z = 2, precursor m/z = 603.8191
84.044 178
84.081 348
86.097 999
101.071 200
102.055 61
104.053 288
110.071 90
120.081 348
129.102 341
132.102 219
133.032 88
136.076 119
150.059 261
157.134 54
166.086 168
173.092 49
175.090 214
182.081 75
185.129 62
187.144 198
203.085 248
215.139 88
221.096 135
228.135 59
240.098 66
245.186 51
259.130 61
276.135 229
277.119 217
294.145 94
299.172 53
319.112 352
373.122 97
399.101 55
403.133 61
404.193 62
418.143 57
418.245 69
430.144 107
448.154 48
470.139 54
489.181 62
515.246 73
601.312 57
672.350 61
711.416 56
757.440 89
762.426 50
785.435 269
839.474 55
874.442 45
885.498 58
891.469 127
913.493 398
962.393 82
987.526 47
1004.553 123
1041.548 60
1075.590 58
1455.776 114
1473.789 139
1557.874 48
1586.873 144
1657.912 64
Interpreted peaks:
166.086 y1 +F
294.145 y2 +Q
762.426 y6
891.469 y7 +E
1004.553 y8 +I
1075.590 y9 +A
203.085 b2 +MA
601.312 b5 +IER
672.350 b6 +A
785.435 b7 +L
913.493 b8 +Q
1041.548 b9 +Q
276.135 y2-18
277.119 y2-17
404.193 y3-18
874.442 y7-17
987.526 y8-17
175.090 a2
757.440 a7
885.498 a8
157.134 int AI-28
185.129 int AI
84.044 imm. E-18
86.097 imm. L/I
101.071 imm. Q
102.055 imm. E
104.053 imm. M
120.081 imm. F
Leading candidate: MAIERALQQF
Reliability: confident
PTMs: none
Chemical formula: C53H87N15O15S
Share of listed intensity explained: 55%
Bond coverage: 9 of 9
From protein: Transcription elongation factor SPT6 (SUPT6H, Q7KZ85)
Protein's organism: Homo sapiens
Precursor neutral mass: 1205.624 Da
Order taken from the database: none

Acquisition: Species in the dataset: Homo sapiens and Human immunodeficiency virus 1. Conditions of this sample: strain: CD4.221-C*12:02; material: B lymphoblastoid cells; treatment: HIV-1 NL4-3 PolV472A infection; genotype: virus Pol V472A mutant; time: 3 days post infection; extract: HLA class I peptides (W6/32 immunoprecipitation); fraction: even fraction pool. Sample preparation did not include digestion with a protease. For these measurements the instrument was Q Exactive HF.